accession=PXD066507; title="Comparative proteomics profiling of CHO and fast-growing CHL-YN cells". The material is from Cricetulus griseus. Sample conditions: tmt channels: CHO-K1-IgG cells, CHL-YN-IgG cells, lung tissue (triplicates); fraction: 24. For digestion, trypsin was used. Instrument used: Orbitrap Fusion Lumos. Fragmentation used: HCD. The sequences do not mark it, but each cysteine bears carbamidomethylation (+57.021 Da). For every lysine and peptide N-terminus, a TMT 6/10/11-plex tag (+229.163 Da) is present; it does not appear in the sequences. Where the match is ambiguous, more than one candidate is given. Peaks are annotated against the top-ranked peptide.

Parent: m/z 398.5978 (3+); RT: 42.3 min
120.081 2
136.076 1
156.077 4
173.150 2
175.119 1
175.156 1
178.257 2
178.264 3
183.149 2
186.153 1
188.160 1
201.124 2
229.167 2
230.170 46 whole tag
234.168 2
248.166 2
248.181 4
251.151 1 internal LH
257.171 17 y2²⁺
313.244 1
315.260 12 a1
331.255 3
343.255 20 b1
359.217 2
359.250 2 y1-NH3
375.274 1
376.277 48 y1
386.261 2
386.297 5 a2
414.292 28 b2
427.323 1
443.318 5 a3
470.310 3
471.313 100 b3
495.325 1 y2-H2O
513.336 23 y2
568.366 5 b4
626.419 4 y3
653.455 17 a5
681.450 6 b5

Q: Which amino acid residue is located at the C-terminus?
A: Residue: lysine (K).

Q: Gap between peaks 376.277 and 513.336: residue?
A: The gap amounts to 137.059; the matching residue is histidine (H) at residue mass 137.059.

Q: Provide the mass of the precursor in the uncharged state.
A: Multiplying (m/z − 1.00728) by 3 gives a neutral mass of 1192.772 Da.

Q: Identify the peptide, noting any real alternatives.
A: LAGPLHK
Conf.: near certain, 99%
Other candidates: none

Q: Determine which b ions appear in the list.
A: b1, b2, b3, b4 and b5.